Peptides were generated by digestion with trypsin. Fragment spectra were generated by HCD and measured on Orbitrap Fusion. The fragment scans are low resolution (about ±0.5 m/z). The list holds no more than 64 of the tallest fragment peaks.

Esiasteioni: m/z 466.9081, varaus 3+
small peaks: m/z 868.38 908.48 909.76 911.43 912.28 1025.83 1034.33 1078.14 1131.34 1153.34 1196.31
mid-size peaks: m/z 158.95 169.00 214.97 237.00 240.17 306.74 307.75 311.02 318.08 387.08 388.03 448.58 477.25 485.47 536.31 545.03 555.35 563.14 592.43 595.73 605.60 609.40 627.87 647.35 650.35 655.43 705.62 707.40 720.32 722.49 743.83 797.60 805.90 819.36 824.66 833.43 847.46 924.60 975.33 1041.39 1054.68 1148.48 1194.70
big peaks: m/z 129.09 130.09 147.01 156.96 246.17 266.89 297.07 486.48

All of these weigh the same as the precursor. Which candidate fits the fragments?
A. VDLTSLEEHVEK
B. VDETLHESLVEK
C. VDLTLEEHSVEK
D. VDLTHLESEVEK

D, namely VDLTHLESEVEK. Matches (b and y ions) = 6 for A, 6 for B, 6 for C and 9 for D.

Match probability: 0.99
Assignments:
- y1, 147.01
- y6, 720.32
- y7, 833.43
- y8++, 485.47
- y9++, 536.31
- y11++, 650.35
- b2, 214.97
- b8++, 448.58
- y1-H2O, 129.09